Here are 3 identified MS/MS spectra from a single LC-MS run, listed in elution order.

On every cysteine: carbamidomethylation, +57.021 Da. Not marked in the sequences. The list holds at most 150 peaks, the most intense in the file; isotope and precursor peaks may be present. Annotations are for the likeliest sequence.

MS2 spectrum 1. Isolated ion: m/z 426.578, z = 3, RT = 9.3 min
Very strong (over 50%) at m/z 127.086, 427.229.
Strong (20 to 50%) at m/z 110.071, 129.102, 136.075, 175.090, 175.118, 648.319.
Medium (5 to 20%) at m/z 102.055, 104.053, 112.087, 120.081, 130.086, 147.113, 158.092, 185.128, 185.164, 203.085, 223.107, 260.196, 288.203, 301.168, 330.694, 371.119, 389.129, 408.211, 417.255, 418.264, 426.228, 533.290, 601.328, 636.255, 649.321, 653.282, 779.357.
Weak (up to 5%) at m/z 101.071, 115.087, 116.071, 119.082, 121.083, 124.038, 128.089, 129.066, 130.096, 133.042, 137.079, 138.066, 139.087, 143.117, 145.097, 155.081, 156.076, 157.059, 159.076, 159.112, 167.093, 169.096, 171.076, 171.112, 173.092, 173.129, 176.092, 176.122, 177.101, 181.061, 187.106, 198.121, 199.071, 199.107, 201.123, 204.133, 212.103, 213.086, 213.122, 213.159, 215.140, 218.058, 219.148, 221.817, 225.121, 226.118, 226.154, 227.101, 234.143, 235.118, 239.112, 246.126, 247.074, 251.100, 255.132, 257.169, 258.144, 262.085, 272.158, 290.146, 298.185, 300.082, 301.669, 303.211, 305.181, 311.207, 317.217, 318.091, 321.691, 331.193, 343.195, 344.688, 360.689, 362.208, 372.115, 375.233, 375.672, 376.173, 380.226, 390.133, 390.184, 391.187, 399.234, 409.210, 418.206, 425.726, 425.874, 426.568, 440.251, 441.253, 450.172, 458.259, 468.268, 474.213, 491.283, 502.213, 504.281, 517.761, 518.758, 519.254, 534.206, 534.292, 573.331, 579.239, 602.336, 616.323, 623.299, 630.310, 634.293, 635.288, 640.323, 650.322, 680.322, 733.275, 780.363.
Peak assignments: {"147.113": "y1", "234.143": "y2", "305.181": "y3", "491.283": "y5", "458.259": "y9 2+", "235.118": "b2", "344.688": "b6 2+", "129.102": "y1-H2O", "130.086": "y1-NH3", "102.055": "immonium E", "110.071": "immonium H"}
Match: HPKPEVVSVASK
Confidence: highly likely, 90%
Further peaks fit a co-eluting peptide: AMDDSAIK [z=2] - b2 203.085, y2 260.196, y4 418.264, y5 533.290, y6 648.319, y7 779.357

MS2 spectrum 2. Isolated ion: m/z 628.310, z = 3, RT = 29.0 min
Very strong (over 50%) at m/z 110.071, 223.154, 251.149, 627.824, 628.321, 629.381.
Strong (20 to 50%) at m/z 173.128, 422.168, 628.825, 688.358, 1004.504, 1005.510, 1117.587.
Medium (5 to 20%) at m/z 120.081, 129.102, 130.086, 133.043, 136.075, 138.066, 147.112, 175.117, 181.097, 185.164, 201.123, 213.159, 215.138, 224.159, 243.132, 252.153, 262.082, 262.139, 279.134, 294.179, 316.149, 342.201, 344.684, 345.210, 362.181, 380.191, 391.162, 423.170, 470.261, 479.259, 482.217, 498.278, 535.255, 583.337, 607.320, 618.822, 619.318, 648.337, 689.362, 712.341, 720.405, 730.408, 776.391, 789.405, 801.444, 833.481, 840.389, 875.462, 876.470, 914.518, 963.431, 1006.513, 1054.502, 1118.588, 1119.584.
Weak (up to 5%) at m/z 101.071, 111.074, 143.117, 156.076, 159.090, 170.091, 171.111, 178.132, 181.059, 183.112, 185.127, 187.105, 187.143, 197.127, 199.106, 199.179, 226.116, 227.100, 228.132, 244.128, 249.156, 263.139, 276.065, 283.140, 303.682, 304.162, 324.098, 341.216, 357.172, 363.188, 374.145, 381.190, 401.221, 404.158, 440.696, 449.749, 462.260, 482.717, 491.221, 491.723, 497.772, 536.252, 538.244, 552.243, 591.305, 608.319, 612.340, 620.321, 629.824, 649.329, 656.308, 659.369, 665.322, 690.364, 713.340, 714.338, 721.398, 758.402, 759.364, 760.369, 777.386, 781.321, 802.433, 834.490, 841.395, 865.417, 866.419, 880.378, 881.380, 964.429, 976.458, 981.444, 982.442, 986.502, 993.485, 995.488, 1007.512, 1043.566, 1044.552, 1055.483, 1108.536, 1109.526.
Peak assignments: {"175.117": "y1", "462.260": "y4", "591.305": "y5", "688.358": "y6", "344.684": "y6 2+", "789.405": "y7", "781.321": "b6", "391.162": "b6 2+", "880.378": "b7", "440.696": "b7 2+", "981.444": "b8", "491.221": "b8 2+", "986.502": "y9-NH3", "963.431": "b8-H2O", "482.217": "b8-H2O 2+", "201.123": "a2", "316.149": "internal DVT", "110.071": "immonium H", "136.075": "immonium Y", "111.074": "immonium H isotope", "482.717": "b8-H2O 2+ isotope", "491.723": "b8 2+ isotope", "689.362": "y6 isotope", "690.364": "y6 2nd isotope", "881.380": "b7 isotope", "964.429": "b8-H2O isotope", "982.442": "b8 isotope"}
Match: DLHHYDVTITPEVTSR
Confidence: highly likely, 90%
Further peaks fit a co-eluting peptide: HLEVQLLCDK [z=2] - y1 147.112, b2 251.149, y2 262.139, b3 380.191, y3 422.168, b4 479.259, y4 535.255, b5 607.320, y5 648.337, y6 776.391, b7 833.481, y7 875.462, y8 1004.504, b9 1108.536, y9 1117.587

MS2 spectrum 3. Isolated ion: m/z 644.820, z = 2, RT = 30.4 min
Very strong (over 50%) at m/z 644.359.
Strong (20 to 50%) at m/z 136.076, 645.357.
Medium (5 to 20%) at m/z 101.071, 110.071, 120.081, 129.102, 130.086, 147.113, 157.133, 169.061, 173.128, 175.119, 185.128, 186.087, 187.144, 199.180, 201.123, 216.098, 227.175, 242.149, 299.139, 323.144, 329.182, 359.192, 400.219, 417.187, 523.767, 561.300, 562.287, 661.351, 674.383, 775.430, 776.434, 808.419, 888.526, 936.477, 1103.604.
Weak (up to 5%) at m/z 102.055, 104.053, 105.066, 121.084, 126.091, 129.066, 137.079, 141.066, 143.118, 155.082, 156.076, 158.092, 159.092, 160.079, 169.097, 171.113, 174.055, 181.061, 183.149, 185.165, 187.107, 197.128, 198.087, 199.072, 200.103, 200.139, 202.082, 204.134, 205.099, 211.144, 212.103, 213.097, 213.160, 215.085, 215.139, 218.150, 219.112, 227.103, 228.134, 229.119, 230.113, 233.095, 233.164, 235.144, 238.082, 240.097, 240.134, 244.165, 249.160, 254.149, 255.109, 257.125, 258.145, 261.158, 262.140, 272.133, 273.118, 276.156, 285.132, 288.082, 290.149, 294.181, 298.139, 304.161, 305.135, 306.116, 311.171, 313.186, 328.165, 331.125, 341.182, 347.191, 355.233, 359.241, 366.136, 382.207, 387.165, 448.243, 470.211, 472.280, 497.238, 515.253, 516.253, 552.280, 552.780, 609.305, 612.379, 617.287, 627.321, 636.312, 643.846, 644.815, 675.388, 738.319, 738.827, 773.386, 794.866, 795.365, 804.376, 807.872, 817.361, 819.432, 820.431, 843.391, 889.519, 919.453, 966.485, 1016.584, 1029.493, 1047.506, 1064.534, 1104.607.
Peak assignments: {"147.113": "y1", "262.140": "y2", "359.192": "y3", "472.280": "y4", "819.432": "y7", "966.485": "y8", "552.280": "y9 2+", "609.305": "y10 2+", "186.087": "b2", "323.144": "b3", "470.211": "b4", "617.287": "b5", "817.361": "b7", "129.102": "y1-H2O", "130.086": "y1-NH3", "341.182": "y3-H2O", "328.165": "y6-NH3 2+", "169.061": "b2-NH3", "305.135": "b3-H2O", "306.116": "b3-NH3", "158.092": "a2", "636.312": "parent-NH3 2+", "644.815": "parent 2+", "102.055": "immonium E", "110.071": "immonium H", "120.081": "immonium F", "121.084": "immonium F isotope", "552.780": "y9 2+ isotope", "820.431": "y7 isotope"}
Match: ANHFFAELPDK
Confidence: almost certain, 99%
Further peaks fit a co-eluting peptide: GQSQLTISDIAR [z=2] - y1 175.119, b3 273.118, y3 359.241, y5 561.300, y6 674.383, y7 775.430, y10 1103.604

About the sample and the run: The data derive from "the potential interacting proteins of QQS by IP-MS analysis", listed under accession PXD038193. Origin (species): Arabidopsis thaliana. Experimental condition: material: anthers; time: flower stage 12-15; genotype: wild type; extract: anti-FLAG immunoprecipitation. The protease used was trypsin. Instrument: LTQ, HCD.